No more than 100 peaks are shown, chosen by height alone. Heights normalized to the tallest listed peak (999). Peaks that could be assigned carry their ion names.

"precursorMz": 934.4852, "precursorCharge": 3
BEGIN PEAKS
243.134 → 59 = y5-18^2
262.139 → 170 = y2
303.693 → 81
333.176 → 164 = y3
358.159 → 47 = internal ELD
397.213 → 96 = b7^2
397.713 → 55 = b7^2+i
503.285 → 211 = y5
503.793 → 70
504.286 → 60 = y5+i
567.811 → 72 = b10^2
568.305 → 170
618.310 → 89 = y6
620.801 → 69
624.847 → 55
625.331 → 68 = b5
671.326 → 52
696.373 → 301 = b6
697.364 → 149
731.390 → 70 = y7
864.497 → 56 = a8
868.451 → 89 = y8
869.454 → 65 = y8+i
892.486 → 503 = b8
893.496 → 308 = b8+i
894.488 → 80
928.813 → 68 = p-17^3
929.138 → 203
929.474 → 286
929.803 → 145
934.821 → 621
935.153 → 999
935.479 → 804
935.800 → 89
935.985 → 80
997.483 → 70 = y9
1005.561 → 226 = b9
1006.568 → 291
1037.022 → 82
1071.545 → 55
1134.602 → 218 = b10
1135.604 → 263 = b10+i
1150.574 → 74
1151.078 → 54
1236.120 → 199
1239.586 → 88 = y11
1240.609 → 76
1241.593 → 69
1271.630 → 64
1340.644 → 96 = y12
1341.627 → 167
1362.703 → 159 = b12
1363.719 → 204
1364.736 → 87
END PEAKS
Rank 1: RLPEEAPVIELDVTNQEHLDGLADK
Match confidence: very strong
Next best: none found
Monoisotopic mass: 2800.4243 Da; Error: +3.4 ppm; Explained intensity: 41%; Backbone bonds with an ion: 16 of 24; Protein's organism: Amycolatopsis mediterranei

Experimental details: The sample under study is from Amycolatopsis mediterranei S699. Sample conditions: material: cells. Digest: trypsin. Acquisition instrument: Q Exactive.